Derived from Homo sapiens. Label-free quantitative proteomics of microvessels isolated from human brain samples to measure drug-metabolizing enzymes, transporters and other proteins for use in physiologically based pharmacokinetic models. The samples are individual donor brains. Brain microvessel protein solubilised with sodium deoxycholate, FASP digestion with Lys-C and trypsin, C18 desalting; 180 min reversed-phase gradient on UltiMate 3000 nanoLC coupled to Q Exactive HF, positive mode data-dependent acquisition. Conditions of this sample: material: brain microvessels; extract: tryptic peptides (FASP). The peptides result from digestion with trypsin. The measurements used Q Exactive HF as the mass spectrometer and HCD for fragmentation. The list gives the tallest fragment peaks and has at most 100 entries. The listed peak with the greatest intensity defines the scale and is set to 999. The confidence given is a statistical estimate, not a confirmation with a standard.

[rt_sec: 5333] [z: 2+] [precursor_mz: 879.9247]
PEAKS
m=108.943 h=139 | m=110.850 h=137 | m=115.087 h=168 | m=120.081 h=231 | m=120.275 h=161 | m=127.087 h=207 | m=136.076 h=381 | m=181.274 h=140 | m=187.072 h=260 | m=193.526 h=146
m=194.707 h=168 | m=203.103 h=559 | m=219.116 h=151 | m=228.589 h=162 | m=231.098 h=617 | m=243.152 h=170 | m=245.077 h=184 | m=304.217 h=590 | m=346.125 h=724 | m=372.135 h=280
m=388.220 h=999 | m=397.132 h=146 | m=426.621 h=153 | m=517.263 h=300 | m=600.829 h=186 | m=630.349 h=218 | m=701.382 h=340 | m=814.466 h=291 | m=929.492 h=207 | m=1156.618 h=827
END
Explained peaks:
y4	388.22
y5	517.26
y6	630.35
y7	701.38
y8	814.47
y9	929.49
y12	1156.62
b2	231.10
b3	346.13
a2	203.10
DA internal	187.07
ED internal	245.08
Sequence: TEDAGEGGLDLAIEGPSK - 99%
Mods: none | Formula: C73H119N19O31 | Theoretical neutral mass: 1757.8319 Da | Precursor error: +1.7 ppm | Matched intensity: 60% | Backbone bonds with an ion: 9 of 17 | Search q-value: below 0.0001